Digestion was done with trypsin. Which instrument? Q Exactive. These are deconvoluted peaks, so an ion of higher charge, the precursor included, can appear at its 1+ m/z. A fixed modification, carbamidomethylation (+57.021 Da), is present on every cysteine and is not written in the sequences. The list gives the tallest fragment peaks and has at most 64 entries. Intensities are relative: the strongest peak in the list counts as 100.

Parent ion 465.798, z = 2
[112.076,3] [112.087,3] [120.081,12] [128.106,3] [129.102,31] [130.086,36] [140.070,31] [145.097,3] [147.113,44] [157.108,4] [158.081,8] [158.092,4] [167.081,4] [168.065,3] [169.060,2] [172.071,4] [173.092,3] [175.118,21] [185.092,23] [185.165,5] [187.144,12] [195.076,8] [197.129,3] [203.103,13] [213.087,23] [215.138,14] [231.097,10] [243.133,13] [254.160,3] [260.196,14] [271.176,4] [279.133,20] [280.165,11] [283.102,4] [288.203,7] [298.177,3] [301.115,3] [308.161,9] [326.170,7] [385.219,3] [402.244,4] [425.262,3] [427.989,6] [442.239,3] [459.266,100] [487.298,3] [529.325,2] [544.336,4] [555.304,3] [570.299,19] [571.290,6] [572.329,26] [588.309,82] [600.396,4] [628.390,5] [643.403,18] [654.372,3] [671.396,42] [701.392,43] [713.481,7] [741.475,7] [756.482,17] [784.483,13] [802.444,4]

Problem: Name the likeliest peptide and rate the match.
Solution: RPK(carb)FVIK, probable, 90%

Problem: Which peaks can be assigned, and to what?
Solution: 147.113 y1, 671.396 b5, 130.086 y1-NH3, 129.102 y1-H2O, 572.329 b4, 643.403 a5, 756.482 a6, 260.196 y2, 784.483 b6, 120.081 imm(F), 544.336 a4, 112.087 imm(R-NH3), 254.160 b2, 425.262 b3, 555.304 b4-NH3, 654.372 b5-NH3

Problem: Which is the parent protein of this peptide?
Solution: Phycobiliprotein ApcE (apcE, P28035, Synechococcus sp.), residues 270 to 276.

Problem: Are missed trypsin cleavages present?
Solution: No, none.

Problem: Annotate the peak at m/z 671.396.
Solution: The m/z 671.396 peak is b5, meaning the first 5 residues (RPKFV), charge 1+.

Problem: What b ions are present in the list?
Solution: b2, b3, b4, b5 and b6.